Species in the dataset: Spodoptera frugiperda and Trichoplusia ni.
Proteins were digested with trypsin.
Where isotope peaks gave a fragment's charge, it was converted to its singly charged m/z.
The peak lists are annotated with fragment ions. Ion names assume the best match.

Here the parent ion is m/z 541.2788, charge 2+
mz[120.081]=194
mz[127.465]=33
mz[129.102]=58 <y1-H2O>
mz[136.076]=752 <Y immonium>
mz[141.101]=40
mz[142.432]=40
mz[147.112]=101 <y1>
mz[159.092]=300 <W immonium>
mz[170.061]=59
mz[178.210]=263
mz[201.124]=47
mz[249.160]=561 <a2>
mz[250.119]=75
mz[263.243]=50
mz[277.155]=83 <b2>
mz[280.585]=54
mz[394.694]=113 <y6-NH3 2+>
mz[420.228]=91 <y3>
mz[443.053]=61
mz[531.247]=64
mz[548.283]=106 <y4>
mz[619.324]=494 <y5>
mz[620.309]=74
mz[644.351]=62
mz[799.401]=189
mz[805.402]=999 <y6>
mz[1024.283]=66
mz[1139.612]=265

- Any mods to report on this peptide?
  Yes. What should be reported: carbamidomethylation on C6.

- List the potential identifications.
  YLWAQC[+57.0215]LK 0.99

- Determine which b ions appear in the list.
  b2.

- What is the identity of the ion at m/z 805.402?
  The ion y6 accounts for m/z 805.402: the last 6 residues (WAQCLK), charge 1+.

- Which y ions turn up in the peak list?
  y1, y3, y4, y5 and y6.

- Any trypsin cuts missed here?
  No.